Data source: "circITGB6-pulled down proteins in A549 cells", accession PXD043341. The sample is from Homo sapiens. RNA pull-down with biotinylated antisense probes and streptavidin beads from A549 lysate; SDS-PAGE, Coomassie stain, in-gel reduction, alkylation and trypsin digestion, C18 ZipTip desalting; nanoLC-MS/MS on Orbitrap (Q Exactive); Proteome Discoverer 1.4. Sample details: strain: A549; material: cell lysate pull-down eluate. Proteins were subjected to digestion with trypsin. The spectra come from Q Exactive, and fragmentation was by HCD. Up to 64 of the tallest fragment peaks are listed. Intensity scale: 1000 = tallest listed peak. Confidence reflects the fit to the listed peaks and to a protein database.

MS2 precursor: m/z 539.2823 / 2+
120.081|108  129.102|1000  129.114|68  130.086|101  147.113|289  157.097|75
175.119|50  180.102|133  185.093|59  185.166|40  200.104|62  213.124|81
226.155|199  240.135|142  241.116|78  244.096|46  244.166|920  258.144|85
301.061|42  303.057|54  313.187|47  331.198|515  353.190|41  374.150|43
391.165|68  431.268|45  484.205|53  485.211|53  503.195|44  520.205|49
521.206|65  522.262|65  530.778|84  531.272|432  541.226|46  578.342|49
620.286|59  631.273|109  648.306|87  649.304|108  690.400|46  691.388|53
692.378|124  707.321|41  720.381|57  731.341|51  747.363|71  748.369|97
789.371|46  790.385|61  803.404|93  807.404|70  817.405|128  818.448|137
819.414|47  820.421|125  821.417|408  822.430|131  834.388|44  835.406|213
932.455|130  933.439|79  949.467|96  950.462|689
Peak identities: imm(F) 120.081 | y1-H2O 129.102 | y1-NH3 130.086 | y1 147.113 | y2-H2O 226.155 | b2-H2O 240.135 | b2-NH3 241.116 | y2 244.166 | b2 258.144 | y3-H2O 313.187 | y3 331.198 | b4-NH3 484.205 | internal EENF 520.205 | p-NH3^2 530.778 | b5-NH3 631.273 | b5 648.306 | y6 691.388 | b6 747.363 | y7-NH3 803.404 | y7 820.421 | b7 834.388 | y8 949.467
Sequence: KEENFVSPK, confident, 99%
Modifications: none
Calculated mass: 1076.5502 Da
Error: -0.2 ppm
Explained intensity: 50%
Bonds covered: 7 of 8
Protein: Insulin-like growth factor 2 mRNA-binding protein 3 (IGF2BP3, O00425)
Protein positions: 475-483
Organism: Homo sapiens
Neutral mass: 1076.550 Da
Termini: one end was not made by the enzyme